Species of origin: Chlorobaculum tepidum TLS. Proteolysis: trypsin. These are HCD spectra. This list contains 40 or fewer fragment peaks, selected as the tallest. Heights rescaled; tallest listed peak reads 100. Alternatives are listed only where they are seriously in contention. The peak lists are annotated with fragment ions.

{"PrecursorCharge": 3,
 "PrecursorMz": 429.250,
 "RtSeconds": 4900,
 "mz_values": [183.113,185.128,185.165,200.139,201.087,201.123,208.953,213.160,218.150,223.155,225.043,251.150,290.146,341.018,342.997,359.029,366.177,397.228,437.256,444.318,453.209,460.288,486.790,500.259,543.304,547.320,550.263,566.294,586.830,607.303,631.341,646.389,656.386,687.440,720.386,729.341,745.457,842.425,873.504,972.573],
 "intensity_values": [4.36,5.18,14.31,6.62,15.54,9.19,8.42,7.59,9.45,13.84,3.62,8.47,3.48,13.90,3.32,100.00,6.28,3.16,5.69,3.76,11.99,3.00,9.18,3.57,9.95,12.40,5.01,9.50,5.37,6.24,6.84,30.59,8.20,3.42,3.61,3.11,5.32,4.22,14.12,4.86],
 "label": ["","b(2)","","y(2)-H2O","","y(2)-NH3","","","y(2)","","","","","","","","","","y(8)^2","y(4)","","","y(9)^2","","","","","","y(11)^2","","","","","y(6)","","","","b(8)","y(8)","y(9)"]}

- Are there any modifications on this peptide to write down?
  The answer is no.

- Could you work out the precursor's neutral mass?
  1284.728 Da, calculated as (m/z − 1.00728) × 3.

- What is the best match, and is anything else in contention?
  {"IAEVGEKDLLAK": "99%"}
Looks chimeric with: IVVSIATR, 2+, precursor 429.77. Ions: b(2) 213.160, y(4) 460.288, y(5) 547.320, y(6) 646.389, y(7) 745.457